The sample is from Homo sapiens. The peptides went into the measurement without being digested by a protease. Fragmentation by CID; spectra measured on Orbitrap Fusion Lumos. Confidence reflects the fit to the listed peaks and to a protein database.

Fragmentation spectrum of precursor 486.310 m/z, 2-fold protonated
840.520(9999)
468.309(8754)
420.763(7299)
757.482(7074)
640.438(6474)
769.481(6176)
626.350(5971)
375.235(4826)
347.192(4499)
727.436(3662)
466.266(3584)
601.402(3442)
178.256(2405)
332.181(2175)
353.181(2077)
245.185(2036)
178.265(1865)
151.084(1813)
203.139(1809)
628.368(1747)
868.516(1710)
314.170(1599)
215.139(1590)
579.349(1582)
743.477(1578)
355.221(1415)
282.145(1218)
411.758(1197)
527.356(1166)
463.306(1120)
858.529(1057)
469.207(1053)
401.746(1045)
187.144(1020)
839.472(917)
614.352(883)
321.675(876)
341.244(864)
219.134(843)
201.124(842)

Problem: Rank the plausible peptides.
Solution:
* LTAKILEAL - very high, 99%

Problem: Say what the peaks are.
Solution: 187.144 = a2, 203.139 = y2, 215.139 = b2, 314.170 = y3-H2O, 332.181 = y3, 411.758 = b8-H2O(2+), 420.763 = b8(2+), 527.356 = b5, 640.438 = b6, 757.482 = y7, 769.481 = b7, 840.520 = b8, 858.529 = y8